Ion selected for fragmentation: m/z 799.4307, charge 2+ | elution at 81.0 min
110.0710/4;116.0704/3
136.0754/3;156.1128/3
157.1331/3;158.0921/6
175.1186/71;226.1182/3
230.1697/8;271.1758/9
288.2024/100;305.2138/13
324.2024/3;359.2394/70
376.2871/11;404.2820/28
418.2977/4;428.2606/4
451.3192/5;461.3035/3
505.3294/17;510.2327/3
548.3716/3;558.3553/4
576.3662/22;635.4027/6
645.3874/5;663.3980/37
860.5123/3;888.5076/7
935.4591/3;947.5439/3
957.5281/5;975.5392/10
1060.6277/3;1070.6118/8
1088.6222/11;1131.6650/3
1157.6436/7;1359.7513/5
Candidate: [+304.2071]-VTASPQSLC[+47.9847]ALR
Match probability: 90%
Formula: C60[13C]7H117N17[15N]2O23S
Backbone bonds with an ion: 10 of 11
Protein match: Alpha-2-macroglobulin (A2M, Q7SIH1)
Location: 587-598
Residues whose order the peaks leave open: P5-Q6
Interpreted peaks: y1-NH3 at 158.0921, y1 at 175.1186, internal PQ at 226.1182, y2-NH3 at 271.1758, y2 at 288.2024, tag ion at 305.2138, y3 at 359.2394, a1 at 376.2871, b1 at 404.2820, b2 at 505.3294, y4 at 510.2327, a3 at 548.3716, b3-H2O at 558.3553, b3 at 576.3662, a4 at 635.4027, b4-H2O at 645.3874, b4 at 663.3980, a6 at 860.5123, b6 at 888.5076, y8 at 935.4591, a7 at 947.5439, b7-H2O at 957.5281, b7 at 975.5392, a8 at 1060.6277, b8-H2O at 1070.6118, b8 at 1088.6222

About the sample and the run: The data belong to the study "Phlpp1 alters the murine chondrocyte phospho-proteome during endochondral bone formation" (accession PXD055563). The origin of the sample is Mus musculus. Recorded for this sample: material: chondrocytes; extract: total protein (unenriched); fraction: 03. Proteins were proteolysed with trypsin. The instrument was Orbitrap Fusion Lumos.